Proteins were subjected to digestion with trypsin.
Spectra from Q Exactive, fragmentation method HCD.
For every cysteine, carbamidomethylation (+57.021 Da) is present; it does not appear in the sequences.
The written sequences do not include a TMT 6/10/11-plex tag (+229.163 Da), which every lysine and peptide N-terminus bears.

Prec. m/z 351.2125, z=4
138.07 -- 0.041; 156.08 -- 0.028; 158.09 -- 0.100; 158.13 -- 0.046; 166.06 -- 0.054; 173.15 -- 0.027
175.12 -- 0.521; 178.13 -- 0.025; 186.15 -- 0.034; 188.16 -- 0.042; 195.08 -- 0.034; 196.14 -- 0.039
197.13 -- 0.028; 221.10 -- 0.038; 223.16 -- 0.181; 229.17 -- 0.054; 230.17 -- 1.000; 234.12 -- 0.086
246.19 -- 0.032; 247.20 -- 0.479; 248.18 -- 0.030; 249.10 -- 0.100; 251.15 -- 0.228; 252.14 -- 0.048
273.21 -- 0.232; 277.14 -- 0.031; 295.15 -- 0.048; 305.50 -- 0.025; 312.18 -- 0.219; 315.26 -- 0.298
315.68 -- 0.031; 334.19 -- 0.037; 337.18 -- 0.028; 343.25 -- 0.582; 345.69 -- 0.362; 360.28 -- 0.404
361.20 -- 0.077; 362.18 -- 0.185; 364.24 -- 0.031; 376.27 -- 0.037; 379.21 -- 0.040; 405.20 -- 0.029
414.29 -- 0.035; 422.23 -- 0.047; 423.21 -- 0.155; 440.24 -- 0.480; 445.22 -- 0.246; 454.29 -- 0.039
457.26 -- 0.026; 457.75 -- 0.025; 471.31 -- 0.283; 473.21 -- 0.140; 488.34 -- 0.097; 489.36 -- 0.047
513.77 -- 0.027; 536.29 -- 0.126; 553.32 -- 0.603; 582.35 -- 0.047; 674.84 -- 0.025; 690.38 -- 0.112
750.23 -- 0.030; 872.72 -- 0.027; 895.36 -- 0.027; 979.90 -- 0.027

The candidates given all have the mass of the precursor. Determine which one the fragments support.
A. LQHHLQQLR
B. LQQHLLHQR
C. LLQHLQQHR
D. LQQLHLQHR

LQQLHLQHR, candidate D. Per candidate, the matched b and y ions number 3 for A, 5 for B, 4 for C and 8 for D.

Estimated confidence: 99%
Assignments:
* 158.09 = y1-NH3
* 175.12 = y1
* 223.16 = LH-CO internal
* 230.17 = cleaved tag
* 251.15 = LH internal
* 295.15 = y2-NH3
* 312.18 = y2
* 315.26 = a1
* 337.18 = y5-NH3²⁺
* 343.25 = b1
* 345.69 = y5²⁺
* 364.24 = LHL internal
* 379.21 = QLH internal
* 422.23 = y3-H2O
* 423.21 = y3-NH3
* 440.24 = y3
* 454.29 = b2-NH3
* 457.75 = y7-NH3²⁺
* 471.31 = b2
* 536.29 = y4-NH3
* 553.32 = y4
* 582.35 = b3-NH3
* 690.38 = y5